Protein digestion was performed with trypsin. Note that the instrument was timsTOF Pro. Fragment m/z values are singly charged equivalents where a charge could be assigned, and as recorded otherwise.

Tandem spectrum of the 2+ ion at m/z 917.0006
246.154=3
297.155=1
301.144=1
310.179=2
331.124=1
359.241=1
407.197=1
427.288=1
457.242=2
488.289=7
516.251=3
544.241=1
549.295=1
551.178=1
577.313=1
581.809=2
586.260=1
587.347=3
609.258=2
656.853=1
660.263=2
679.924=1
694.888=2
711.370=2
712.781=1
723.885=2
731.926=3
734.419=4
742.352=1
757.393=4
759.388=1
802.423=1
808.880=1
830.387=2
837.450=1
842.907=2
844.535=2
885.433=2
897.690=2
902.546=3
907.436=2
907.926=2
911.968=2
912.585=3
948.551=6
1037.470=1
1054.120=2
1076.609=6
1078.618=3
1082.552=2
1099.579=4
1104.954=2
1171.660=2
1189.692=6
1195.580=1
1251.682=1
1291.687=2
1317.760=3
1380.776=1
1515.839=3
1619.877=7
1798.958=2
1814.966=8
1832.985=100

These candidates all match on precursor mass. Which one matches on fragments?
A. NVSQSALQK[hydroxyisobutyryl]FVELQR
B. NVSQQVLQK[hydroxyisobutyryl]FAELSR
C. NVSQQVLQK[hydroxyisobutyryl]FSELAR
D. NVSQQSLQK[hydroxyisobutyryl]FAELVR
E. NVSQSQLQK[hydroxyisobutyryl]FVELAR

E
Matches (b and y ions) = 3 for A, 1 for B, 4 for C, 9 for D and 14 for E.

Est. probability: 90%
Identified fragments: y2 246.154 | y3 359.241 | y4 488.289 | y5 587.347 | y6 734.419 | y7 948.551 | y8 1076.609 | y9 1189.692 | y10 1317.760 | y13 1619.877 | b5 516.251 | b7 757.393 | b8 885.433 | b9 1099.579 | y12-NH3 1515.839 | b9-NH3 1082.552 | precursor 1832.985 | int. QSQL 457.242